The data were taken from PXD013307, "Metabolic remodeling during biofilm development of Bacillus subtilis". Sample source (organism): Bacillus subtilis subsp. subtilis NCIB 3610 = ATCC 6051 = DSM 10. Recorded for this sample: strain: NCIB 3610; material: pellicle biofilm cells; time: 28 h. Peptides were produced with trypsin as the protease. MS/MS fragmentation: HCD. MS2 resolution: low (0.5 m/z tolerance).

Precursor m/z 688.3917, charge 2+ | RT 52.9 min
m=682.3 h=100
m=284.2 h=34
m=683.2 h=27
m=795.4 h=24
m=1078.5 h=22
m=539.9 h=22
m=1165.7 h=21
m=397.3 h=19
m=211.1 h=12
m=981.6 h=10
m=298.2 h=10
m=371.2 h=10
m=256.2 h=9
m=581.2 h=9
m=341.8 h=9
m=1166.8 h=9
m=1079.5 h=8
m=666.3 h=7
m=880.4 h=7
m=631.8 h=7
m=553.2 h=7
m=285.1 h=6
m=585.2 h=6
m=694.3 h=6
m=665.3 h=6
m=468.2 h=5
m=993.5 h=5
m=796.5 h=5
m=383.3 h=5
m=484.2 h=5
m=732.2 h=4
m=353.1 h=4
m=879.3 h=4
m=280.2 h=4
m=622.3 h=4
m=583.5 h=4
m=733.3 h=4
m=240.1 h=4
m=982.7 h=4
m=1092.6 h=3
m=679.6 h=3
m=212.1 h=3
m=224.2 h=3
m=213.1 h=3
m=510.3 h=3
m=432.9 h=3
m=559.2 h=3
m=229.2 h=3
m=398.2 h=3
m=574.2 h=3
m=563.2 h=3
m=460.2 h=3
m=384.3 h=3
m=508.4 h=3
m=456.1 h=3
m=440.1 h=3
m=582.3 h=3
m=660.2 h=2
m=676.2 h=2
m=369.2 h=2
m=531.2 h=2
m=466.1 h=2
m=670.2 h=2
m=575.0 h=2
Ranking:
  LPSPWLPPLAER | 99%
PTMs: none | Chemical formula: C66H102N16O16 | Mass error: +2.1 ppm | Explained intensity: 62% | Bond coverage: 7 of 11 | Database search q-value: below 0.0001 | Protein: ESX secretion system protein YukB (yukB, C0SPA7) | Location: 955-966 | Observed mass: 1374.769 Da | Order not shown by the fragments: P8-R12
Ions assigned: b2 (211.1), b3-H2O (280.2), b3 (298.2), y6²⁺ (341.8), y9²⁺ (539.9), a5 (553.2), b5-H2O (563.2), b5 (581.2), b5+i (582.3), y5 (585.2), y11²⁺ (631.8), y6-NH3 (665.3), y6 (682.3), y6+i (683.2), b6 (694.3), y7 (795.4), y7+i (796.5), y8 (981.6), y8+i (982.7), y9 (1078.5), y9+i (1079.5), y10 (1165.7), y10+i (1166.8)